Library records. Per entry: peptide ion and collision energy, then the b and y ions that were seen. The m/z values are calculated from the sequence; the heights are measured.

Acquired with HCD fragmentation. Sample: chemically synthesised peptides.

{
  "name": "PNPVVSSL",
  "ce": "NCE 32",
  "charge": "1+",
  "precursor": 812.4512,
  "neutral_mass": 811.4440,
  "m_z": [212.103,219.134,306.166,309.156,405.234,408.224,507.293,594.325,601.356,681.357,715.398],
  "RelativeIntensity": [100,7,5,45,8,87,31,11,51,4,2],
  "ann": ["b2","y2","y3","b3","y4","b4","b5","b6","y6","b7","y7"]
}

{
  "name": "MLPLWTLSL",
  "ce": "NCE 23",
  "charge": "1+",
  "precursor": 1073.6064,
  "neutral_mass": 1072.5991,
  "m_z": [455.269,619.345,641.348,742.396,829.482,855.480,942.512],
  "RelativeIntensity": [10,13,38,54,100,49,58],
  "ann": ["b4","y5","b5","b6","y7","b7","b8"]
}

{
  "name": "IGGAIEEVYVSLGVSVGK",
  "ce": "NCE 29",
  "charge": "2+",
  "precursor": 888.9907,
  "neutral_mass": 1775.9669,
  "m_z": [147.113,171.113,204.134,228.134,299.171,303.203,390.235,412.255,489.303,541.298,546.325,659.409,670.341,746.441,769.409,845.509,932.472,1008.572,1031.541,1107.641,1236.683,1365.726,1478.810],
  "RelativeIntensity": [2,3,17,18,76,9,39,15,8,7,32,17,14,61,16,41,9,100,5,44,51,79,21],
  "ann": ["y1","b2","y2","b3","b4","y3","y4","b5","y5","b6","y6","y7","b7","y8","b8","y9","b9","y10","b10","y11","y12","y13","y14"]
}

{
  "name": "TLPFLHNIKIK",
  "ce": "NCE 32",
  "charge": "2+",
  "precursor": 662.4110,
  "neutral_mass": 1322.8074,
  "m_z": [147.113,215.139,260.197,312.192,376.742,388.292,433.285,459.260,501.376,506.819,555.345,611.887,615.419,752.478,823.446,865.562,936.530,1012.630,1109.683],
  "RelativeIntensity": [12,11,8,1,3,4,5,1,2,8,100,3,8,19,2,14,2,7,26],
  "ann": ["y1","b2","y2","b3","y6(2+)","y3","y7(2+)","b4","y4","y8(2+)","y9(2+)","y10(2+)","y5","y6","b7","y7","b8","y8","y9"]
}